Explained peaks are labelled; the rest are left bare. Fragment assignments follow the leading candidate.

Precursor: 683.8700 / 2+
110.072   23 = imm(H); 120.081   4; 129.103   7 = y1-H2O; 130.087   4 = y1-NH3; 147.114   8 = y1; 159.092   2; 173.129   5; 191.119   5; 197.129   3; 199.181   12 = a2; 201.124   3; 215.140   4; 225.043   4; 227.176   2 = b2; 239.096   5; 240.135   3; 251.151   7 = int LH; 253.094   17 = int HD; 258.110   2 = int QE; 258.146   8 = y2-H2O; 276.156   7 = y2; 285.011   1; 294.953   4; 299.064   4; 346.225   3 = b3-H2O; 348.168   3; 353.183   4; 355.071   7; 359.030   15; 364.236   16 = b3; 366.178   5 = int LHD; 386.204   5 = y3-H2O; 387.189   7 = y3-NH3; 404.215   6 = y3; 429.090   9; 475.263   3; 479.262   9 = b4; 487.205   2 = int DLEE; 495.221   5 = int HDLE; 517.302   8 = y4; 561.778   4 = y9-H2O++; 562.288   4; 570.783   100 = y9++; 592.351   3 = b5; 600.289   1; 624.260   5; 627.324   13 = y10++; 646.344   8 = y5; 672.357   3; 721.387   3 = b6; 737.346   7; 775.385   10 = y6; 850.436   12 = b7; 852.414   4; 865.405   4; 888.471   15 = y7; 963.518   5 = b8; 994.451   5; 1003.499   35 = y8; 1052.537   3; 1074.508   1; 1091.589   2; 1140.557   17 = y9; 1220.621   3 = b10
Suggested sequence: ILHDLEEIQEK
Probability correct: 0.99
PTMs: none; Error: +8.4 ppm; Share of listed intensity explained: 75%; Bonds covered: 10 of 10; Source protein: E3 ubiquitin-protein ligase RNF135 (RNF135, Q8IUD6); Position in protein: 200-210; Observed mass: 1365.725 Da

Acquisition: The biological material was derived from Homo sapiens. Fragmentation was carried out by HCD.